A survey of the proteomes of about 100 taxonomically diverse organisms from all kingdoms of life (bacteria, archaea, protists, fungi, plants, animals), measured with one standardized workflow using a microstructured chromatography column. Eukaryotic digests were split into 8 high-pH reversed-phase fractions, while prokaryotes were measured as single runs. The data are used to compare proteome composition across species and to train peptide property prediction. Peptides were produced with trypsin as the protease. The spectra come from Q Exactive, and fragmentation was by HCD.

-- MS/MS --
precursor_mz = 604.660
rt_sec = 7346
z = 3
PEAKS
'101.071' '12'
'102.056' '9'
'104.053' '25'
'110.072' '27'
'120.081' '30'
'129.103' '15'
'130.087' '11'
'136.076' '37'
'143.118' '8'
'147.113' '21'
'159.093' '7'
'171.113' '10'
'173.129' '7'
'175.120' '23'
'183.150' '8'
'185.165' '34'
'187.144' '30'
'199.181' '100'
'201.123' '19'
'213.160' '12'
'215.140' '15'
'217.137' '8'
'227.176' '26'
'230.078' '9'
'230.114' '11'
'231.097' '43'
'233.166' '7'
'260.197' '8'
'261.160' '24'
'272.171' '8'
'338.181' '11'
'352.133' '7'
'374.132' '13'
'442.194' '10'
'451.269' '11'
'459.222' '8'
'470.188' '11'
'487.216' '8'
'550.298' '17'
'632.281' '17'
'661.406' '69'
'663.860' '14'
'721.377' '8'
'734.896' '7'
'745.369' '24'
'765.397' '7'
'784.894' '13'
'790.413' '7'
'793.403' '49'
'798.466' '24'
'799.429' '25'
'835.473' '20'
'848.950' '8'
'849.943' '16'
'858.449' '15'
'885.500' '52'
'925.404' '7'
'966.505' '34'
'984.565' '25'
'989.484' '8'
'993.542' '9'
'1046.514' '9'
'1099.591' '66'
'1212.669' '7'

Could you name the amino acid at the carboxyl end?
Arginine, i.e. R.

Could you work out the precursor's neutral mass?
Result 1810.958 Da; calc: (m/z − 1.00728) × 3.

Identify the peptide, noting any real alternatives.
ILGSDNIDVSHPIIYR
Confidence: 99%

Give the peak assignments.
y1 175.120 | y2 338.181 | y3 451.269 | y5 661.406 | y6 798.466 | y7 885.500 | y8 984.565 | y9 1099.591 | y9++ 550.298 | y10 1212.669 | y11++ 663.860 | y12++ 721.377 | y14++ 793.403 | y15++ 849.943 | b2 227.176 | y14-NH3++ 784.894 | a2 199.181 | internal-LG-CO 143.118 | internal-LG 171.113 | internal-DN 230.078 | internal-GSDN 374.132 | imm(H) 110.072 | imm(Y) 136.076

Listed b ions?
b2.

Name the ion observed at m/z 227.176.
m/z 227.176 = b2; the first 2 residues (IL), charge 1+.

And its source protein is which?
Protein fem-1 homolog B (FEM1B, Q5ZM55, Gallus gallus), residues 335 to 350.